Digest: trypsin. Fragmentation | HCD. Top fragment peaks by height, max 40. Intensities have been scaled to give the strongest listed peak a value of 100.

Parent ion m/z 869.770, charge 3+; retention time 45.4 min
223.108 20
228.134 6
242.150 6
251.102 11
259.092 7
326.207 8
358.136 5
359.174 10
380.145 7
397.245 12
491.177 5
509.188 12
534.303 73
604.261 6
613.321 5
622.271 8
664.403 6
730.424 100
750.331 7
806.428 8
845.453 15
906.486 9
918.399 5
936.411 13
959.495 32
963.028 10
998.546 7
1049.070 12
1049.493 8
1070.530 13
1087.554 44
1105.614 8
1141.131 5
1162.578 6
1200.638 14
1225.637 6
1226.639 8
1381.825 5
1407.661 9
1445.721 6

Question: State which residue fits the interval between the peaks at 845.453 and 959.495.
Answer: The residue matching the gap of 114.042 is asparagine (N), residue mass 114.043.

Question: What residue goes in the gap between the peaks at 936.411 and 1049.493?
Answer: The observed gap, 113.082, agrees with the residue mass of leucine or isoleucine (L/I), 113.084.

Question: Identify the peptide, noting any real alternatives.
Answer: SYEELQWLLNMIQNDPVPYVR (confident, 99%)

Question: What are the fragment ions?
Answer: 730.424 (y6); 534.303 (y4); 1087.554 (y9); 959.495 (y8); 223.108 (a2); 845.453 (y7); 1200.638 (y10); 1070.530 (y9-NH3); 936.411 (b7); 509.188 (b4); 251.102 (b2); 359.174 (internal-LNM); 1407.661 (b11); 622.271 (b5); 1049.493 (b8); 750.331 (b6); 380.145 (b3); 259.092 (internal-EE); 1445.721 (y12); 228.134 (internal-LN); 242.150 (internal-LQ); 1162.578 (b9); 604.261 (b5-H2O); 358.136 (internal-QND); 918.399 (b7-H2O); 491.177 (b4-H2O)

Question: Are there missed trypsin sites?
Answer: Missed cleavages: none.

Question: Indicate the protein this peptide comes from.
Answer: Transcription initiation factor TFIID subunit 2 (TAF2, Q6P1X5), residues 903 to 923.

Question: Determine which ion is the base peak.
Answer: At m/z 730.424 the ion is y6, which denotes the last 6 residues (PVPYVR), charge 1+.

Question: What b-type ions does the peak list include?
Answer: b2, b3, b4, b5, b6, b7, b8, b9 and b11.